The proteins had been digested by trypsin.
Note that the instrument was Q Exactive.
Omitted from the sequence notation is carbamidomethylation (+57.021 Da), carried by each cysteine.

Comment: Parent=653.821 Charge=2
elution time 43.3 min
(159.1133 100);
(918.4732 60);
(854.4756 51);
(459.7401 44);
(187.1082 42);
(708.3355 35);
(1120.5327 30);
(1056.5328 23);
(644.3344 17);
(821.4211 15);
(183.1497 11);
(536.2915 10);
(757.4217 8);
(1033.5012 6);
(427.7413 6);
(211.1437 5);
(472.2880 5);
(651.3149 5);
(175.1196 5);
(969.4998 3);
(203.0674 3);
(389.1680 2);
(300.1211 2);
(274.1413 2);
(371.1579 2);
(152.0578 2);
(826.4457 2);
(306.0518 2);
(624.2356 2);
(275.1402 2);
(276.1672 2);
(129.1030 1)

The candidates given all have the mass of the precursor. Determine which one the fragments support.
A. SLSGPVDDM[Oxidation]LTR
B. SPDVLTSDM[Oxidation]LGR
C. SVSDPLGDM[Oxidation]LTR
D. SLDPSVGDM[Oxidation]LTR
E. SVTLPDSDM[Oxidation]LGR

Option: C; peptide: SVSDPLGDM[Oxidation]LTR.

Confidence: 0.99
Explained peaks: 175.1196 = y1, 276.1672 = y2, 536.2915 = y4, 651.3149 = y5, 708.3355 = y6, 821.4211 = y7, 918.4732 = y8, 459.7401 = y8(2+), 1033.5012 = y9, 1120.5327 = y10, 187.1082 = b2, 274.1413 = b3, 389.1680 = b4, 472.2880 = y4-CH4SO, 644.3344 = y6-CH4SO, 757.4217 = y7-CH4SO, 854.4756 = y8-CH4SO, 427.7413 = y8-CH4SO(2+), 969.4998 = y9-CH4SO, 1056.5328 = y10-CH4SO, 371.1579 = b4-H2O, 159.1133 = a2, 183.1497 = PL-CO internal, 203.0674 = SD internal, 211.1437 = PL internal, 300.1211 = SDP internal